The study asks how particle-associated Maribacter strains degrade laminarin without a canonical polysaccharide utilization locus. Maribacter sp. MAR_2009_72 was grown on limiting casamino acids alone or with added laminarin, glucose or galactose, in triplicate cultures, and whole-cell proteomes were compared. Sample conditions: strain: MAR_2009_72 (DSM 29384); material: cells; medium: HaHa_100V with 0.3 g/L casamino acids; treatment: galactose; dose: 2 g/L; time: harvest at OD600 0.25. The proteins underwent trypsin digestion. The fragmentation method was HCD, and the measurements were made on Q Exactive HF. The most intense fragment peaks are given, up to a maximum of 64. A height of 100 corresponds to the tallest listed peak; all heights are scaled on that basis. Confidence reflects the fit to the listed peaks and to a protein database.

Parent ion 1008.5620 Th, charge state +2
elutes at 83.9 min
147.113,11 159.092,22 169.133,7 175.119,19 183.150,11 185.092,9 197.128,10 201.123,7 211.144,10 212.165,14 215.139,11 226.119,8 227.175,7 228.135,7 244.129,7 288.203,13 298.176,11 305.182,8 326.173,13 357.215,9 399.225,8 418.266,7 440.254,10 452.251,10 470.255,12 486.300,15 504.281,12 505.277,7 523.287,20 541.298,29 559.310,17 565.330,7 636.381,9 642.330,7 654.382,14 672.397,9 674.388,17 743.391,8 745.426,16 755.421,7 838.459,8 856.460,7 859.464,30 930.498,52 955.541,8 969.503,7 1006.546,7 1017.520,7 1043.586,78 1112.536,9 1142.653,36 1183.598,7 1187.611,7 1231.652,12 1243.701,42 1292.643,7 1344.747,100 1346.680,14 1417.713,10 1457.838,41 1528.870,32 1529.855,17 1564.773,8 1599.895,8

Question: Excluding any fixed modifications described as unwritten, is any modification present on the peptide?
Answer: No reportable modification.

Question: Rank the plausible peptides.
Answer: TTLTAAITTVLANAGLSELR
Chance of being right: 90%

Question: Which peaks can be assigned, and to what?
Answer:
y1 175.12
b2-H2O 185.09
int. TL-H2O 197.13
int. TV 201.12
int. TL 215.14
int. TAA-H2O 226.12
int. TAA 244.13
y2 288.20
b3-H2O 298.18
int. LTAA 357.22
b4-H2O 399.23
y4 504.28
b6-H2O 541.30
b6 559.31
b7-H2O 654.38
b7 672.40
y6 674.39
y7 745.43
y8 859.46
y9 930.50
b10-H2O 955.54
y10 1043.59
y11 1142.65
y12 1243.70
y13 1344.75
y14 1457.84
y15 1528.87
b17 1599.90

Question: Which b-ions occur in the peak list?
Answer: b6, b7 and b17.

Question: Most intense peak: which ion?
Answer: Peak m/z 1344.747 -> y13: the last 13 residues (TTVLANAGLSELR), charge 1+.

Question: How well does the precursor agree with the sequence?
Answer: The mass error is -8.3 ppm, as the calculated m/z is 1008.5704.

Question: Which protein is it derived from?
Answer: Elongation factor Tu (tuf, A0A1H4J9K4, Maribacter dokdonensis), residues 26 to 45; it is shared, with other genes numbering 1.